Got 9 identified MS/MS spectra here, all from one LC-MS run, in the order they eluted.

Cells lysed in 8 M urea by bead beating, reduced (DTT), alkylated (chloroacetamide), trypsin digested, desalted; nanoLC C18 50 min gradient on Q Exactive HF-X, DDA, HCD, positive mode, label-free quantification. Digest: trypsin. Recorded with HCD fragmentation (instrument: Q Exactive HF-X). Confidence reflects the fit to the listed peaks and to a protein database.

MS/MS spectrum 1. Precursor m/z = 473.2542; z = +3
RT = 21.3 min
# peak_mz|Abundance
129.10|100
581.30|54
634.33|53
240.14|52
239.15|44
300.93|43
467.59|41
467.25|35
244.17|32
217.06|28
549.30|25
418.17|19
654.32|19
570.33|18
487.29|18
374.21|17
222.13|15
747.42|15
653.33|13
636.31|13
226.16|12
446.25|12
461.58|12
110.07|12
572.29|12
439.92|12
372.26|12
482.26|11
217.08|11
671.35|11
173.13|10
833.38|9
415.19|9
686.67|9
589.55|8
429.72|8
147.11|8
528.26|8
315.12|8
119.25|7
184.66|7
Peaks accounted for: 147.11 -> y1 +K, 244.17 -> y2 +P, 372.26 -> y3 +K, 487.29 -> y4 +D, 634.33 -> y5 +M(+15.99), 747.42 -> y6 +I, 374.21 -> y6^2, 482.26 -> y8^2 +SE, 581.30 -> y10^2 +PT, 671.35 -> b6, 129.10 -> y1-H2O, 226.16 -> y2-H2O, 570.33 -> y5-CH4SO, 429.72 -> y7-H2O^2, 549.30 -> y10-CH4SO^2, 572.29 -> y10-H2O^2, 239.15 -> b2-H2O, 240.14 -> b2-NH3, 653.33 -> b6-H2O, 654.32 -> b6-NH3, 467.25 -> parent-H2O^3, 415.19 -> int PTSE, 467.59 -> parent-H2O^3 13C
Interpretation: QKPTSEIM(+15.99)DKPK
Chance of being right: 99%
Runners-up: none
Chemical formula: C60H104N16O21S | Cleavages seen: 8 of 11 | Precursor neutral mass: 1416.741 Da | Order not shown by the fragments: Q1-K2, P3-T4, S5-E6

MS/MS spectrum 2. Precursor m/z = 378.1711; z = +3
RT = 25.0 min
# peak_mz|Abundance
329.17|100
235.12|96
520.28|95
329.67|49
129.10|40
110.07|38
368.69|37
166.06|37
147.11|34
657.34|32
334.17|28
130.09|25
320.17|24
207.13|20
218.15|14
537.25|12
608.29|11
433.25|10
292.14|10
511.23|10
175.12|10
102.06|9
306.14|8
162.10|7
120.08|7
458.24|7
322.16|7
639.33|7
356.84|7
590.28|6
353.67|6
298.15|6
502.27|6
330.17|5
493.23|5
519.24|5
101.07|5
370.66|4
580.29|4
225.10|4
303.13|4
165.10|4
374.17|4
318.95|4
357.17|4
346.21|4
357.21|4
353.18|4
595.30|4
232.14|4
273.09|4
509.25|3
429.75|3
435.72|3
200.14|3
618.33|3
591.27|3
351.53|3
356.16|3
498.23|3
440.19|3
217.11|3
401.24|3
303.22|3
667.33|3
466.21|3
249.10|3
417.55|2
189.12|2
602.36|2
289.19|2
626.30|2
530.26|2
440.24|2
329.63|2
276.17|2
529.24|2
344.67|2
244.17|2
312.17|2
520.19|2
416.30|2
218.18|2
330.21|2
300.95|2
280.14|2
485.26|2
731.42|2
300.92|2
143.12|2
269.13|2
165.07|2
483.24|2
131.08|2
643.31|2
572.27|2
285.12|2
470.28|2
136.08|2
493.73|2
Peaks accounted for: 175.12 -> y1 +R, 232.14 -> y2 +G, 165.10 -> y3^2 +P, 458.24 -> y4 +E, 595.30 -> y5 +H, 298.15 -> y5^2, 435.72 -> y7^2 +FQ, 312.17 -> y3-NH3, 353.18 -> y6-H2O^2, 353.67 -> y6-NH3^2, 520.19 -> b4-H2O, 356.84 -> parent-CH4SO^3, 101.07 -> immonium Q, 102.06 -> immonium E, 110.07 -> immonium H, 120.08 -> immonium F
Interpretation: M(+15.99)DFQHEPGR
Chance of being right: 90%
Runners-up: none
Chemical formula: C47H69N15O16S | Cleavages seen: 6 of 8 | Precursor neutral mass: 1131.491 Da | Order not shown by the fragments: M1-D2, F3-Q4

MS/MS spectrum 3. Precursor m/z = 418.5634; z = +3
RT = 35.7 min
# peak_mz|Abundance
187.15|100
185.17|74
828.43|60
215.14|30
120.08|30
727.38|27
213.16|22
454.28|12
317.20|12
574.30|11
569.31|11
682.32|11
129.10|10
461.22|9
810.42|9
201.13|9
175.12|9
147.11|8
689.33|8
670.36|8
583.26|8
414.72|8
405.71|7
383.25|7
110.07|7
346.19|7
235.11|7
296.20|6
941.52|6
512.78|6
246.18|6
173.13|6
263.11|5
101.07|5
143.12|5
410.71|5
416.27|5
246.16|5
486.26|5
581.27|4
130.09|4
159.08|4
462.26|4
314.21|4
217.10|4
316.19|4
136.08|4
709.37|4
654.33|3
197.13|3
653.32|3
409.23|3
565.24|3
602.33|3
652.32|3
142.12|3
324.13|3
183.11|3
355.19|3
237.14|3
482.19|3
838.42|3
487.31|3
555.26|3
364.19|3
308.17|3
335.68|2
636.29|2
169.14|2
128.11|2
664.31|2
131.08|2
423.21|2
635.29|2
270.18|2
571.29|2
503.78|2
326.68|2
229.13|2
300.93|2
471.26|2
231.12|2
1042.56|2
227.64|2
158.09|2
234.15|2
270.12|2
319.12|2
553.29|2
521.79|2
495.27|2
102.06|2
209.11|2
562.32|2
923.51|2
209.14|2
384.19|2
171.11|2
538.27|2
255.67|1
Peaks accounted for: 175.12 -> y1 +R, 246.16 -> y2 +A, 317.20 -> y3 +A, 416.27 -> y4 +V, 487.31 -> y5 +A, 602.33 -> y6 +D, 326.68 -> b5^2, 384.19 -> b6^2 +D, 838.42 -> b7 +A, 158.09 -> y1-NH3, 229.13 -> y2-NH3, 410.71 -> b7-H2O^2, 810.42 -> a7, 101.07 -> immonium Q, 120.08 -> immonium F
Interpretation: FKQTFDAVAAR
Chance of being right: 90%
Runners-up: none
Chemical formula: C57H88N16O16 | Cleavages seen: 6 of 10 | Precursor neutral mass: 1252.668 Da | Order not shown by the fragments: F1-F5
Probable co-eluting peptide: FDIDGNR/2 at m/z 418.70, with 263.11 -> b2, 346.19 -> y3, 461.22 -> y4, 574.30 -> y5, 689.33 -> y6

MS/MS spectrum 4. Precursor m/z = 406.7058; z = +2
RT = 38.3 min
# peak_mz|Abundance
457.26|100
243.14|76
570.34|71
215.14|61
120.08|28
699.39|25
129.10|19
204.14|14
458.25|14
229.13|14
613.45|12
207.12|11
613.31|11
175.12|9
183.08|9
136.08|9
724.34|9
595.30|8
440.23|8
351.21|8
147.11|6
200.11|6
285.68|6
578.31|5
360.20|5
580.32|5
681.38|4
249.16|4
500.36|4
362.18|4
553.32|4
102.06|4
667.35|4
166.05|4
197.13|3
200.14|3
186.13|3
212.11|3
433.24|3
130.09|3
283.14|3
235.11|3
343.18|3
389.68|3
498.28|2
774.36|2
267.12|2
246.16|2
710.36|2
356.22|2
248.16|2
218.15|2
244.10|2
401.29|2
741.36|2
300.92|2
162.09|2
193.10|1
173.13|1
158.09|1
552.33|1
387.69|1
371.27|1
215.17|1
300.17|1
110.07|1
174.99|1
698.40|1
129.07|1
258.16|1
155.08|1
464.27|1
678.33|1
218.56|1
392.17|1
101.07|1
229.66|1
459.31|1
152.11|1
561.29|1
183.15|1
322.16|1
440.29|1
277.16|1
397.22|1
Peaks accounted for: 147.11 -> y1 +K, 204.14 -> y2 +G, 351.21 -> y3 +F, 498.28 -> y4 +F, 741.36 -> y6 +NE, 129.10 -> y1-H2O, 130.09 -> y1-NH3, 186.13 -> y2-H2O, 724.34 -> y6-NH3, 362.18 -> y6-H2O^2, 158.09 -> a2, 102.06 -> immonium E, 120.08 -> immonium F
Interpretation: ANEFFGK
Chance of being right: 90%
Runners-up: none
Chemical formula: C38H53N9O11 | Cleavages seen: 5 of 6 | Precursor neutral mass: 811.397 Da | Order not shown by the fragments: N2-E3
Probable co-eluting peptide: LELPNAR/2 at m/z 406.74, with 175.12 -> y1, 243.14 -> b2, 246.16 -> y2, 356.22 -> b3, 360.20 -> y3, 457.26 -> y4, 570.34 -> y5, 699.39 -> y6

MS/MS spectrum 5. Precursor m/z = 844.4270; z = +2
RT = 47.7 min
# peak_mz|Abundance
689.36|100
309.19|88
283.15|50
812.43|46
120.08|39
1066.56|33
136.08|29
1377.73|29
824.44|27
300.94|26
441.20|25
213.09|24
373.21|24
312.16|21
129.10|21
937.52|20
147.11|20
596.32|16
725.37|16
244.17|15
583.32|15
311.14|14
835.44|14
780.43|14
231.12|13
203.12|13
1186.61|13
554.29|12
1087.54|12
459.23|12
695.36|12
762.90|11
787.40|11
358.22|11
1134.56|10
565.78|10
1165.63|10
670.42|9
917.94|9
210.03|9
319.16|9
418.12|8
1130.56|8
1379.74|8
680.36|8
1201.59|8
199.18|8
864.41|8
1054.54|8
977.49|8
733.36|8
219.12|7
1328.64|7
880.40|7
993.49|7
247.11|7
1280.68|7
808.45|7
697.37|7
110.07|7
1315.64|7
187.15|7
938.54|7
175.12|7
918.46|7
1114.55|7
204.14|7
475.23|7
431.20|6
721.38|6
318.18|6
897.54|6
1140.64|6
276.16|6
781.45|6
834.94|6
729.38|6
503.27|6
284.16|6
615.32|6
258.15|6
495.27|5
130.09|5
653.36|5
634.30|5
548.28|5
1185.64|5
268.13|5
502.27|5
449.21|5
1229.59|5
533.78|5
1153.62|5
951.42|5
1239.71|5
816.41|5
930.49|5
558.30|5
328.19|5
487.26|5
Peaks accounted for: 147.11 -> y1 +K, 276.16 -> y2 +E, 373.21 -> y3 +P, 487.26 -> y4 +N, 634.30 -> y5 +M(+15.99), 733.36 -> y6 +V, 880.40 -> y7 +M(+15.99), 993.49 -> y8 +L, 1130.56 -> y9 +H, 565.78 -> y9^2, 1229.59 -> y10 +V, 615.32 -> y10^2, 729.38 -> y12^2 +LD, 231.12 -> b2 +MV, 459.23 -> b4 +LD, 558.30 -> b5 +V, 695.36 -> b6 +H, 808.45 -> b7 +L, 1054.54 -> b9 +M(+15.99)V, 1201.59 -> b10 +M(+15.99), 1315.64 -> b11 +N, 129.10 -> y1-H2O, 130.09 -> y1-NH3, 258.15 -> y2-H2O, 533.78 -> y9-CH4SO^2, 697.37 -> y12-CH4SO^2, 203.12 -> a2, 812.43 -> parent-CH4SO^2, 110.07 -> immonium H
Interpretation: MVLDVHLM(+15.99)VM(+15.99)NPEK
Chance of being right: 99%
Runners-up: none
Chemical formula: C72H122N18O22S3 | Cleavages seen: 11 of 13 | Precursor neutral mass: 1686.839 Da | Order not shown by the fragments: M1-V2, L3-D4
Probable co-eluting peptide: YFPDVEIVETHNPK/2 at m/z 844.42, with 244.17 -> y2, 311.14 -> b2, 358.22 -> y3, 495.27 -> y4, 596.32 -> y5, 725.37 -> y6, 824.44 -> y7, 937.52 -> y8, 1066.56 -> y9, 1165.63 -> y10

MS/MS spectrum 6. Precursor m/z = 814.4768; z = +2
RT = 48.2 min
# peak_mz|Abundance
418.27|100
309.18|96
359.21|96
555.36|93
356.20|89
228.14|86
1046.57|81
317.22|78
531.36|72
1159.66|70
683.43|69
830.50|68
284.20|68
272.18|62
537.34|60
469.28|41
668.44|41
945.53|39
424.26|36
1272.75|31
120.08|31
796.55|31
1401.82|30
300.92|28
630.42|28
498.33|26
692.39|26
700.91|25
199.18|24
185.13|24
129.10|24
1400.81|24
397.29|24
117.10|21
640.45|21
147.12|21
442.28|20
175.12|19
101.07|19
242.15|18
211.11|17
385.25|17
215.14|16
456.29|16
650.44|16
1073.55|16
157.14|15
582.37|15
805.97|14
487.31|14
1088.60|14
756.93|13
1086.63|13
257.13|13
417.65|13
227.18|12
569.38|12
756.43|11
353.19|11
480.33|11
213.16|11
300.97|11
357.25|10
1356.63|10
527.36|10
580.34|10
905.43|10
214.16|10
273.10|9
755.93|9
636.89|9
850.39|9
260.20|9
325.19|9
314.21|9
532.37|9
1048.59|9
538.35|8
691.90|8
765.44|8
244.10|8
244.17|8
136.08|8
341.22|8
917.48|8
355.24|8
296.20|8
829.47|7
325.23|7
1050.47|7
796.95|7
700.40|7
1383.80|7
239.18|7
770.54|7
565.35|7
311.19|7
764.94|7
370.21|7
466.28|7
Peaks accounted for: 175.12 -> y1 +R, 359.21 -> y3 +PS, 487.31 -> y4 +K, 683.43 -> y6 +PV, 830.50 -> y7 +F, 945.53 -> y8 +D, 1046.57 -> y9 +T, 1159.66 -> y10 +L, 580.34 -> y10^2, 1272.75 -> y11 +L, 1400.81 -> y12 +Q, 700.91 -> y12^2, 764.94 -> y13^2 +Q, 228.14 -> b2 +VQ, 356.20 -> b3 +Q, 469.28 -> b4 +L, 582.37 -> b5 +L, 691.90 -> y12-H2O^2, 692.39 -> y12-NH3^2, 755.93 -> y13-H2O^2, 211.11 -> b2-NH3, 565.35 -> b5-NH3, 805.97 -> parent-NH3^2, 325.23 -> int PVK, 355.24 -> int QLL, 370.21 -> int QQL, 101.07 -> immonium Q, 120.08 -> immonium F, 756.43 -> y13-H2O^2 13C, 756.93 -> y13-H2O^2 13C2, 765.44 -> y13^2 13C, 1401.82 -> y12 13C
Interpretation: VQQLLTDFPVKPSR
Chance of being right: 99%
Runners-up: none
Chemical formula: C74H122N20O21 | Cleavages seen: 11 of 13 | Precursor neutral mass: 1626.939 Da | Order not shown by the fragments: P9-V10, P12-S13

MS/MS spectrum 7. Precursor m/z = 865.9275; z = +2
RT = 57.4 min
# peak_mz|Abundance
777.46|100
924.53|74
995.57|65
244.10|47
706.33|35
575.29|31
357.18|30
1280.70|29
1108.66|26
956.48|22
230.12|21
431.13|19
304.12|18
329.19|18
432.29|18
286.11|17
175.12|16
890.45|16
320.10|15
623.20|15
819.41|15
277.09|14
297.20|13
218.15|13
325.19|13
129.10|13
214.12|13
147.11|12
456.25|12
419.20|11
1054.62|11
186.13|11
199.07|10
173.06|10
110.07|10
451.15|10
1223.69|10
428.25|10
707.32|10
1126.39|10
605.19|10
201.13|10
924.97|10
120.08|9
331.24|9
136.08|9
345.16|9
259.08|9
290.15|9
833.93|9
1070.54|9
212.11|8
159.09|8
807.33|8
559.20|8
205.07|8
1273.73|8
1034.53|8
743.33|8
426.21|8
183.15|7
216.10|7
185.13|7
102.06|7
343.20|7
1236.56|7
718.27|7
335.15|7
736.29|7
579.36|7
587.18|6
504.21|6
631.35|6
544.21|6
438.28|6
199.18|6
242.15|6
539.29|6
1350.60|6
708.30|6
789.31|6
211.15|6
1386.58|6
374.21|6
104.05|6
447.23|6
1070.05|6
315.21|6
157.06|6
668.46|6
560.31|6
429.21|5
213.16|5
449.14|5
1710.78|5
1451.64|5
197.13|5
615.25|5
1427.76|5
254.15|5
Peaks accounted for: 147.11 -> y1 +K, 218.15 -> y2 +A, 331.24 -> y3 +L, 432.29 -> y4 +T, 579.36 -> y5 +F, 777.46 -> y7 +PT, 924.53 -> y8 +F, 995.57 -> y9 +A, 1108.66 -> y10 +L, 1223.69 -> y11 +D, 1280.70 -> y12 +G, 304.12 -> b3 +SSE, 451.15 -> b4 +M(+15.99), 623.20 -> b6 +GD, 736.29 -> b7 +L, 807.33 -> b8 +A, 129.10 -> y1-H2O, 201.13 -> y2-NH3, 157.06 -> b2-H2O, 286.11 -> b3-H2O, 559.20 -> b6-CH4SO, 605.19 -> b6-H2O, 743.33 -> b8-CH4SO, 708.30 -> a7, 833.93 -> parent-CH4SO^2, 320.10 -> int M(+15.99)GD, 357.18 -> int GDLA, 447.23 -> int DLAF, 449.14 -> int EM(+15.99)GD, 560.31 -> int PTFTL, 102.06 -> immonium E, 104.05 -> immonium M, 120.08 -> immonium F
Interpretation: SSEM(+15.99)GDLAFPTFTLAK
Chance of being right: 99%
Runners-up: none
Chemical formula: C77H119N17O26S | Cleavages seen: 12 of 15 | Precursor neutral mass: 1729.840 Da | Order not shown by the fragments: S1-E3, P10-T11

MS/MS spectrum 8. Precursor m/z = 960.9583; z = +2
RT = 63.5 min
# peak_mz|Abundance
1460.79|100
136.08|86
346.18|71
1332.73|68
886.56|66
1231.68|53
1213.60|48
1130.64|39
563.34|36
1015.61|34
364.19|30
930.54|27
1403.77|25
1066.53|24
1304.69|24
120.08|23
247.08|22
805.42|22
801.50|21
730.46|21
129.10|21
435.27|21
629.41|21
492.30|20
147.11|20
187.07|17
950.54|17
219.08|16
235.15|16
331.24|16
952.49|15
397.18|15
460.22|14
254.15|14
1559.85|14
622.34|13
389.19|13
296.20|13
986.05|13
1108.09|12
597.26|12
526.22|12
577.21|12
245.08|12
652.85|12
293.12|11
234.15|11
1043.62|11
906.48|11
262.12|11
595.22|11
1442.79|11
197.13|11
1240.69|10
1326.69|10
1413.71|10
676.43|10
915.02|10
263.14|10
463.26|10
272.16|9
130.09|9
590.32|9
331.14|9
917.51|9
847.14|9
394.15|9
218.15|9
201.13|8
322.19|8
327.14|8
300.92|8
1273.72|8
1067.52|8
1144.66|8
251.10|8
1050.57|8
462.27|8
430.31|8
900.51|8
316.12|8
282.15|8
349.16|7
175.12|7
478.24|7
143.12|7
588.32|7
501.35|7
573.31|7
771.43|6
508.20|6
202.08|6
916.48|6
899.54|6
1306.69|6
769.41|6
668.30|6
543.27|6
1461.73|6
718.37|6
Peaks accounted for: 147.11 -> y1 +K, 234.15 -> y2 +S, 462.27 -> y4 +DL, 590.32 -> y5 +Q, 805.42 -> y7 +SQ, 952.49 -> y8 +F, 1066.53 -> y9 +N, 1213.60 -> y10 +F, 1326.69 -> y11 +I, 1413.71 -> y12 +S, 247.08 -> b2 +DM, 394.15 -> b3 +F, 595.22 -> b5 +NS, 129.10 -> y1-H2O, 130.09 -> y1-NH3, 577.21 -> b5-H2O, 219.08 -> a2, 120.08 -> immonium F
Interpretation: DMFNSIFNFSQQDLSK
Chance of being right: 99%
Runners-up: none
Chemical formula: C85H125N21O28S | Cleavages seen: 12 of 15 | Precursor neutral mass: 1919.902 Da | Order not shown by the fragments: D1-M2, S10-Q11, D13-L14

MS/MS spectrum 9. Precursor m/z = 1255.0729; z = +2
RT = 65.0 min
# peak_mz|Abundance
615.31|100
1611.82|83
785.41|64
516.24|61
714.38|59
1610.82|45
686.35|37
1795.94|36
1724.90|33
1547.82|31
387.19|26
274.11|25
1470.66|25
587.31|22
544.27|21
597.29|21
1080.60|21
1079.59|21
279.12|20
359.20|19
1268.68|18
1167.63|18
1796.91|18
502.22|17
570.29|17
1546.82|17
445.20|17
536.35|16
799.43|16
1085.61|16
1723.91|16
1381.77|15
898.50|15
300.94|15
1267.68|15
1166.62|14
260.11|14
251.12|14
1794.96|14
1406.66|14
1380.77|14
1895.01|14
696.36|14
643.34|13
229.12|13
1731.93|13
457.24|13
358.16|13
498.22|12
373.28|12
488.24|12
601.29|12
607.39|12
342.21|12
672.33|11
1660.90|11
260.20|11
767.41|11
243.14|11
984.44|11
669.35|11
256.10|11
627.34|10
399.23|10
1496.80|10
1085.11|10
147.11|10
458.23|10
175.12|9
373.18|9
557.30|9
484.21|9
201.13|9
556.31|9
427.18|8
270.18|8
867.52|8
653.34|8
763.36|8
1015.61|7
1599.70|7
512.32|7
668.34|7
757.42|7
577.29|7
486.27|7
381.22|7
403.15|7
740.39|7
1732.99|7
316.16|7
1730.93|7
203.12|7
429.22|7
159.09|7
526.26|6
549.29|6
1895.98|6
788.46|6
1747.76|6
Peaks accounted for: 175.12 -> y1 +R, 653.34 -> y5, 984.44 -> y8 +SED, 1470.66 -> y12, 1599.70 -> y13 +E, 260.11 -> b2 +MQ, 577.29 -> b5 +FGL, 763.36 -> b6 +W, 1406.66 -> y12-CH4SO, 549.29 -> a5, 159.09 -> immonium W
Interpretation: MQFGLWFEPEM(+15.99)ISEDSDLYR
Chance of being right: 90%
Runners-up: none
Chemical formula: C113H161N25O36S2 | Cleavages seen: 8 of 19 | Precursor neutral mass: 2508.131 Da | Order not shown by the fragments: M1-Q2, F3-L5, P9-I12, S13-D15, S16-Y19